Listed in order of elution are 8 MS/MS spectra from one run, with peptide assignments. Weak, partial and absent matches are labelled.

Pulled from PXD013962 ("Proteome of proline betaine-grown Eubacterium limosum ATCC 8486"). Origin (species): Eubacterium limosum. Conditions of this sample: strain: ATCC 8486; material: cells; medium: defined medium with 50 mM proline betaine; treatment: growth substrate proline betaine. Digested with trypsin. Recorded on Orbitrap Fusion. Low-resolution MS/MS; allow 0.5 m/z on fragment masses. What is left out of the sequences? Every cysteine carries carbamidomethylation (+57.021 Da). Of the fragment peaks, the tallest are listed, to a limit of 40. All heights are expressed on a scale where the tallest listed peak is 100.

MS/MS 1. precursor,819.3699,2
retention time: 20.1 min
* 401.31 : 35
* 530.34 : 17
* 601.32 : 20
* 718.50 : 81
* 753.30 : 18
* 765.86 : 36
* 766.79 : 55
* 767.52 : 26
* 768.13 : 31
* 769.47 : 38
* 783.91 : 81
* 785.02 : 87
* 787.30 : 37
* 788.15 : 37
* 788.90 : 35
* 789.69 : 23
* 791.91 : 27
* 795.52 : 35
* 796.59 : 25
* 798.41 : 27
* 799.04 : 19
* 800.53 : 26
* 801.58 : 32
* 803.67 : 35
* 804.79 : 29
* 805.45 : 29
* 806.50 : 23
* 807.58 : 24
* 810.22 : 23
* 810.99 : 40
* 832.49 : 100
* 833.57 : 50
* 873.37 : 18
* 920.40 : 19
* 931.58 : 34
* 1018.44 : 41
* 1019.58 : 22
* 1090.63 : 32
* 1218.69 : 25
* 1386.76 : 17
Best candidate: EM[Oxidation]AAEASVNPNTMQK isolated at M+1
Chance of being right: 0.90
Share of listed intensity explained: 34%
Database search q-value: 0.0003
From protein: GntR family transcriptional regulator (B2M23_01445, A0AAC9QR96)
Residues whose order the peaks leave open: E1-A4, E5-A6, P10-K15
Labelled peaks:
* 401.31 : 35 = b4-H2O
* 530.34 : 17 = b5-H2O
* 601.32 : 20 = b6-H2O
* 718.50 : 81 = y6
* 753.30 : 18 = none
* 765.86 : 36 = none
* 766.79 : 55 = none
* 767.52 : 26 = none
* 768.13 : 31 = none
* 769.47 : 38 = none
* 783.91 : 81 = none
* 785.02 : 87 = none
* 787.30 : 37 = none
* 788.15 : 37 = none
* 788.90 : 35 = none
* 789.69 : 23 = none
* 791.91 : 27 = none
* 795.52 : 35 = none
* 796.59 : 25 = none
* 798.41 : 27 = none
* 799.04 : 19 = none
* 800.53 : 26 = none
* 801.58 : 32 = none
* 803.67 : 35 = none
* 804.79 : 29 = none
* 805.45 : 29 = b8
* 806.50 : 23 = none
* 807.58 : 24 = none
* 810.22 : 23 = prec-H2O++
* 810.99 : 40 = none
* 832.49 : 100 = y7
* 833.57 : 50 = y7 isotope
* 873.37 : 18 = none
* 920.40 : 19 = none
* 931.58 : 34 = y8
* 1018.44 : 41 = y9
* 1019.58 : 22 = y9 isotope
* 1090.63 : 32 = none
* 1218.69 : 25 = y11
* 1386.76 : 17 = none

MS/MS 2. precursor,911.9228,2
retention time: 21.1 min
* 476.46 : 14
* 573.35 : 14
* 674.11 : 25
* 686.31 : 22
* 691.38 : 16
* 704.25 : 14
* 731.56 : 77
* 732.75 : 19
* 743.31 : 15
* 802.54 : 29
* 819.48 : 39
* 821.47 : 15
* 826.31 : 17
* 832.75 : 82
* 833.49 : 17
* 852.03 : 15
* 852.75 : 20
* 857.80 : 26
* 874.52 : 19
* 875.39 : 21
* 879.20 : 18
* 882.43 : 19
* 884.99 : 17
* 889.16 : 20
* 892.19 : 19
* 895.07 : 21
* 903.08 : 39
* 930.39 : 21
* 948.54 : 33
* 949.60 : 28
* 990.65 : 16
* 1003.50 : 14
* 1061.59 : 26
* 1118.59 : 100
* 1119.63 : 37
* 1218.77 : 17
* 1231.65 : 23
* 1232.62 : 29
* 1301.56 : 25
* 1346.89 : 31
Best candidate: SASDDDLGIEQSEEAKK isolated at M+1
Chance of being right: 0.99
Share of listed intensity explained: 55%
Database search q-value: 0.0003
From protein: Chaperone protein HtpG (htpG, A0AAC9W1V7)
Residues whose order the peaks leave open: S1-A2, S3-D4, S12-K17
Labelled peaks:
* 476.46 : 14 = none
* 573.35 : 14 = b6-H2O
* 674.11 : 25 = y12++
* 686.31 : 22 = b7-H2O
* 691.38 : 16 = y6
* 704.25 : 14 = b7
* 731.56 : 77 = y13++
* 732.75 : 19 = none
* 743.31 : 15 = b8-H2O
* 802.54 : 29 = none
* 819.48 : 39 = y7
* 821.47 : 15 = none
* 826.31 : 17 = none
* 832.75 : 82 = y15++
* 833.49 : 17 = none
* 852.03 : 15 = none
* 852.75 : 20 = none
* 857.80 : 26 = none
* 874.52 : 19 = b9
* 875.39 : 21 = none
* 879.20 : 18 = none
* 882.43 : 19 = none
* 884.99 : 17 = none
* 889.16 : 20 = none
* 892.19 : 19 = none
* 895.07 : 21 = none
* 903.08 : 39 = none
* 930.39 : 21 = none
* 948.54 : 33 = y8
* 949.60 : 28 = none
* 990.65 : 16 = none
* 1003.50 : 14 = b10
* 1061.59 : 26 = y9
* 1118.59 : 100 = y10
* 1119.63 : 37 = y10 isotope
* 1218.77 : 17 = none
* 1231.65 : 23 = y11
* 1232.62 : 29 = none
* 1301.56 : 25 = none
* 1346.89 : 31 = y12

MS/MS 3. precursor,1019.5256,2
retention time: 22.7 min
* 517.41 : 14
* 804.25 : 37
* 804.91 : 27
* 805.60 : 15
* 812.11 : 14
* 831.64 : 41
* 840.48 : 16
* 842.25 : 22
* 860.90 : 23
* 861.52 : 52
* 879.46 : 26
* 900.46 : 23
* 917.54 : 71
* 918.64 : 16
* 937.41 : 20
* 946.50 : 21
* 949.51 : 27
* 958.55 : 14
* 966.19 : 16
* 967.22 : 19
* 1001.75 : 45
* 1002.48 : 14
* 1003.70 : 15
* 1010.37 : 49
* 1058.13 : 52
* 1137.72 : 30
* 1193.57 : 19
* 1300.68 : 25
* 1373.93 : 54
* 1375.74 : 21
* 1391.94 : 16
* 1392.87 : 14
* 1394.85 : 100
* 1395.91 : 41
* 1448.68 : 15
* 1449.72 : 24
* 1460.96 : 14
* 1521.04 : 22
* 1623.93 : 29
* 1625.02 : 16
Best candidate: KVADYAHDHGVVVEAELGK isolated at M+1
Chance of being right: 0.50
Labelled peaks:
* 517.41 : 14 = y5
* 804.25 : 37 = none
* 804.91 : 27 = none
* 805.60 : 15 = none
* 812.11 : 14 = none
* 831.64 : 41 = none
* 840.48 : 16 = none
* 842.25 : 22 = none
* 860.90 : 23 = b16++ or y16-H2O++
* 861.52 : 52 = none
* 879.46 : 26 = none
* 900.46 : 23 = b8
* 917.54 : 71 = b17++
* 918.64 : 16 = none
* 937.41 : 20 = none
* 946.50 : 21 = none
* 949.51 : 27 = none
* 958.55 : 14 = none
* 966.19 : 16 = none
* 967.22 : 19 = none
* 1001.75 : 45 = none
* 1002.48 : 14 = none
* 1003.70 : 15 = none
* 1010.37 : 49 = prec-H2O++
* 1058.13 : 52 = none
* 1137.72 : 30 = y11
* 1193.57 : 19 = b11
* 1300.68 : 25 = none
* 1373.93 : 54 = none
* 1375.74 : 21 = none
* 1391.94 : 16 = none
* 1392.87 : 14 = none
* 1394.85 : 100 = none
* 1395.91 : 41 = none
* 1448.68 : 15 = none
* 1449.72 : 24 = none
* 1460.96 : 14 = y14
* 1521.04 : 22 = none
* 1623.93 : 29 = y15
* 1625.02 : 16 = y15 isotope

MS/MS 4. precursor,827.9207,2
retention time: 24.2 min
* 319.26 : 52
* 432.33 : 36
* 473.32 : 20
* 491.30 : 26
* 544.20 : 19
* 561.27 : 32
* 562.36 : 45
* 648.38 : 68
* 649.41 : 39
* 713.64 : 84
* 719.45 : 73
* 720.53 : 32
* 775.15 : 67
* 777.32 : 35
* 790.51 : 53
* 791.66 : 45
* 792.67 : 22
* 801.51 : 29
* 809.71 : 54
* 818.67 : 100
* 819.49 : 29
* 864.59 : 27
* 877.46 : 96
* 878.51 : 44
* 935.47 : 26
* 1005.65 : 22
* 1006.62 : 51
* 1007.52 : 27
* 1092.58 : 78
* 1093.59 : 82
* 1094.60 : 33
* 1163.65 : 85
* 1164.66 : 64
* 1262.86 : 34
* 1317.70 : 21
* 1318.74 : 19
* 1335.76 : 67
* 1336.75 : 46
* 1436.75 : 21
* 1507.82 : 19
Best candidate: EVYVASQSAASEITAK isolated at M+1
Chance of being right: 0.99
Share of listed intensity explained: 84%
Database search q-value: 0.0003
From protein: Prepilin-type cleavage/methylation domain-containing protein (B2M23_05860, A0AAC9W1X0)
Residues whose order the peaks leave open: E1-V2
Labelled peaks:
* 319.26 : 52 = y3
* 432.33 : 36 = y4
* 473.32 : 20 = b4-H2O
* 491.30 : 26 = b4
* 544.20 : 19 = b5-H2O
* 561.27 : 32 = y5
* 562.36 : 45 = b5
* 648.38 : 68 = y6
* 649.41 : 39 = none
* 713.64 : 84 = y14++
* 719.45 : 73 = y7
* 720.53 : 32 = y7 isotope
* 775.15 : 67 = none
* 777.32 : 35 = b7
* 790.51 : 53 = y8
* 791.66 : 45 = none
* 792.67 : 22 = none
* 801.51 : 29 = none
* 809.71 : 54 = none
* 818.67 : 100 = prec-H2O++
* 819.49 : 29 = none
* 864.59 : 27 = b8
* 877.46 : 96 = y9
* 878.51 : 44 = y9 isotope
* 935.47 : 26 = b9
* 1005.65 : 22 = y10
* 1006.62 : 51 = b10
* 1007.52 : 27 = b10 isotope
* 1092.58 : 78 = y11
* 1093.59 : 82 = b11
* 1094.60 : 33 = b11 isotope
* 1163.65 : 85 = y12
* 1164.66 : 64 = y12 isotope
* 1262.86 : 34 = y13
* 1317.70 : 21 = b13-H2O
* 1318.74 : 19 = b13-H2O isotope
* 1335.76 : 67 = b13
* 1336.75 : 46 = b13 isotope
* 1436.75 : 21 = b14
* 1507.82 : 19 = b15

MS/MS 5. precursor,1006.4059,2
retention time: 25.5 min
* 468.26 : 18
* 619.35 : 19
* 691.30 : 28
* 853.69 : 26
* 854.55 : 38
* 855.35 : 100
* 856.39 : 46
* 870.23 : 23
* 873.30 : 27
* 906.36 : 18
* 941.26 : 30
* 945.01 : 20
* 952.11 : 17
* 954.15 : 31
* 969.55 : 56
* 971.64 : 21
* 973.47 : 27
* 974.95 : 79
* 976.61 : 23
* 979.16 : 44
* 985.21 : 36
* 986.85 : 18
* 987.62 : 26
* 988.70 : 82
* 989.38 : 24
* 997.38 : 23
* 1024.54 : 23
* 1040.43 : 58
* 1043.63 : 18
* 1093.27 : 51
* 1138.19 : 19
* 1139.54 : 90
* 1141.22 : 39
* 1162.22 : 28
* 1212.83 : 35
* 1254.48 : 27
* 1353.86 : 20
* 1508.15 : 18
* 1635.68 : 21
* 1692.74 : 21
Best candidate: EGDNDENVVADYADQN[Deamidated]SR
Chance of being right: 0.60
Close rivals: EGDNDENVVADYADQ[Deamidated]NSR, 0.15
Labelled peaks (first sequence):
* 468.26 : 18 = none
* 619.35 : 19 = none
* 691.30 : 28 = y6
* 853.69 : 26 = none
* 854.55 : 38 = y7
* 855.35 : 100 = b8-H2O
* 856.39 : 46 = b8-H2O isotope
* 870.23 : 23 = none
* 873.30 : 27 = b8
* 906.36 : 18 = none
* 941.26 : 30 = none
* 945.01 : 20 = none
* 952.11 : 17 = none
* 954.15 : 31 = none
* 969.55 : 56 = y8
* 971.64 : 21 = none
* 973.47 : 27 = none
* 974.95 : 79 = none
* 976.61 : 23 = none
* 979.16 : 44 = none
* 985.21 : 36 = none
* 986.85 : 18 = none
* 987.62 : 26 = none
* 988.70 : 82 = none
* 989.38 : 24 = none
* 997.38 : 23 = prec-H2O++
* 1024.54 : 23 = none
* 1040.43 : 58 = y9
* 1043.63 : 18 = none
* 1093.27 : 51 = none
* 1138.19 : 19 = none
* 1139.54 : 90 = y10
* 1141.22 : 39 = none
* 1162.22 : 28 = none
* 1212.83 : 35 = none
* 1254.48 : 27 = none
* 1353.86 : 20 = none
* 1508.15 : 18 = none
* 1635.68 : 21 = b15
* 1692.74 : 21 = y15-H2O

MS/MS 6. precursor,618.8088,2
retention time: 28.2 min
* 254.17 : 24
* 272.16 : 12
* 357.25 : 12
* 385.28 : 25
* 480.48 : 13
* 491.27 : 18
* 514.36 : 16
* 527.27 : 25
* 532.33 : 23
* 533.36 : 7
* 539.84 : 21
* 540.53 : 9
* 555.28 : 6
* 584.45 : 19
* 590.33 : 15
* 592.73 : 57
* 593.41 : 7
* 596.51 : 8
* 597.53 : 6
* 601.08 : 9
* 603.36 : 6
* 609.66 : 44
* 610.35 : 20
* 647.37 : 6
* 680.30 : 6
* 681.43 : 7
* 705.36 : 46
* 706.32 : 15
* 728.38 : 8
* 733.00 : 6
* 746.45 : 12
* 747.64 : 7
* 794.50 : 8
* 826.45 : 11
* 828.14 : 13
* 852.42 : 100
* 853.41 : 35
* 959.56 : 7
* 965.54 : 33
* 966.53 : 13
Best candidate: GTILFDVN[Deamidated]NDK
Chance of being right: 0.55
Close rivals: GTILFDVNN[Deamidated]DK, 0.40
Labelled peaks (first sequence):
* 254.17 : 24 = b3-H2O
* 272.16 : 12 = b3
* 357.25 : 12 = a4
* 385.28 : 25 = b4
* 480.48 : 13 = none
* 491.27 : 18 = y4
* 514.36 : 16 = b5-H2O
* 527.27 : 25 = none
* 532.33 : 23 = b5
* 533.36 : 7 = b5 isotope
* 539.84 : 21 = y9++
* 540.53 : 9 = none
* 555.28 : 6 = none
* 584.45 : 19 = none
* 590.33 : 15 = y5
* 592.73 : 57 = none
* 593.41 : 7 = none
* 596.51 : 8 = none
* 597.53 : 6 = none
* 601.08 : 9 = none
* 603.36 : 6 = none
* 609.66 : 44 = prec-H2O++
* 610.35 : 20 = none
* 647.37 : 6 = b6
* 680.30 : 6 = none
* 681.43 : 7 = none
* 705.36 : 46 = y6
* 706.32 : 15 = y6 isotope
* 728.38 : 8 = b7-H2O
* 733.00 : 6 = none
* 746.45 : 12 = b7
* 747.64 : 7 = b7 isotope
* 794.50 : 8 = none
* 826.45 : 11 = none
* 828.14 : 13 = none
* 852.42 : 100 = y7
* 853.41 : 35 = y7 isotope
* 959.56 : 7 = none
* 965.54 : 33 = y8
* 966.53 : 13 = y8 isotope

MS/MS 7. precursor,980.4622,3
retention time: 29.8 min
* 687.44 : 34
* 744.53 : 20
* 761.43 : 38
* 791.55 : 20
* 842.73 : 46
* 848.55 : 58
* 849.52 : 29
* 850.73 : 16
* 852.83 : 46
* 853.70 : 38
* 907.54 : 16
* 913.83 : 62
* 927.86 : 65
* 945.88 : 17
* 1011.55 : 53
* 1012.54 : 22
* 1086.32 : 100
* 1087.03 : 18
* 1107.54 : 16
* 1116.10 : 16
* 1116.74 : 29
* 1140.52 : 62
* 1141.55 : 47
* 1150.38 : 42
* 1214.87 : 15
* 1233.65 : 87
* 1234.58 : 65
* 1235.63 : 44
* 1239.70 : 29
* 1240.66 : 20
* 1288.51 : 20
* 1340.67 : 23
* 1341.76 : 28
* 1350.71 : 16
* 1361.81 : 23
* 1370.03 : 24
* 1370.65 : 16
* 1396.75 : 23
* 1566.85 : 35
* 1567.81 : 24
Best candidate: TVYFEKPLEAGDTFTVEYSYENHAK isolated at M+1
Chance of being right: 0.65
Close rivals: TVYFEKPLEAGDTFTVEYSYEN[Deamidated]HAK, 0.35
Labelled peaks (first sequence):
* 687.44 : 34 = none
* 744.53 : 20 = y12++
* 761.43 : 38 = y6
* 791.55 : 20 = none
* 842.73 : 46 = none
* 848.55 : 58 = y7
* 849.52 : 29 = y7 isotope
* 850.73 : 16 = none
* 852.83 : 46 = y14++
* 853.70 : 38 = none
* 907.54 : 16 = y16-H2O++ or y23-H2O+++
* 913.83 : 62 = y23+++
* 927.86 : 65 = none
* 945.88 : 17 = none
* 1011.55 : 53 = y8
* 1012.54 : 22 = y8 isotope
* 1086.32 : 100 = y19++
* 1087.03 : 18 = none
* 1107.54 : 16 = b9
* 1116.10 : 16 = none
* 1116.74 : 29 = none
* 1140.52 : 62 = y9
* 1141.55 : 47 = y9 isotope
* 1150.38 : 42 = y20++
* 1214.87 : 15 = y21++
* 1233.65 : 87 = none
* 1234.58 : 65 = none
* 1235.63 : 44 = none
* 1239.70 : 29 = y10
* 1240.66 : 20 = y10 isotope
* 1288.51 : 20 = y22++
* 1340.67 : 23 = y11
* 1341.76 : 28 = none
* 1350.71 : 16 = b12
* 1361.81 : 23 = none
* 1370.03 : 24 = y23++
* 1370.65 : 16 = none
* 1396.75 : 23 = b24++
* 1566.85 : 35 = none
* 1567.81 : 24 = none

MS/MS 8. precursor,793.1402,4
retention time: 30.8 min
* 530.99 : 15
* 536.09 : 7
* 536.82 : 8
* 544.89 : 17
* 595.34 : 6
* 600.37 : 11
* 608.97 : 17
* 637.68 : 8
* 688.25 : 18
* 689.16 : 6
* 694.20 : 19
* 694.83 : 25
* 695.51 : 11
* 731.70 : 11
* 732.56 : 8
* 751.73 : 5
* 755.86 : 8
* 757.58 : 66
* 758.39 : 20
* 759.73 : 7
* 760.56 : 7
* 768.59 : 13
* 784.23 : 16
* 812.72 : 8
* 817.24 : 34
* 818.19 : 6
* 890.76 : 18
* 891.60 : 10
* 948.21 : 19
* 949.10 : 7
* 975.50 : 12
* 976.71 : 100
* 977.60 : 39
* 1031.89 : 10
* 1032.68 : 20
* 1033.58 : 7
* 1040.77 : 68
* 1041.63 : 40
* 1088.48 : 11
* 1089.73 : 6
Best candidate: YFHWVGNALQGDFGNSYANNKPVGAEIAK isolated at M+2
Chance of being right: 0.85
Share of listed intensity explained: 53%
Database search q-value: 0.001
Residues whose order the peaks leave open: Y1-A8, G14-K21, P22-G24, A25-K29
Labelled peaks:
* 530.99 : 15 = y5
* 536.09 : 7 = none
* 536.82 : 8 = none
* 544.89 : 17 = b9++ or y16+++
* 595.34 : 6 = none
* 600.37 : 11 = none
* 608.97 : 17 = b10++
* 637.68 : 8 = none
* 688.25 : 18 = none
* 689.16 : 6 = none
* 694.20 : 19 = y20+++
* 694.83 : 25 = b12++
* 695.51 : 11 = none
* 731.70 : 11 = y14++ or y21+++
* 732.56 : 8 = none
* 751.73 : 5 = none
* 755.86 : 8 = none
* 757.58 : 66 = none
* 758.39 : 20 = none
* 759.73 : 7 = none
* 760.56 : 7 = none
* 768.59 : 13 = b13++
* 784.23 : 16 = y8
* 812.72 : 8 = none
* 817.24 : 34 = y16++
* 818.19 : 6 = none
* 890.76 : 18 = y17++
* 891.60 : 10 = none
* 948.21 : 19 = y18++
* 949.10 : 7 = none
* 975.50 : 12 = b8
* 976.71 : 100 = y19++
* 977.60 : 39 = none
* 1031.89 : 10 = none
* 1032.68 : 20 = none
* 1033.58 : 7 = none
* 1040.77 : 68 = y20++
* 1041.63 : 40 = none
* 1088.48 : 11 = b9
* 1089.73 : 6 = none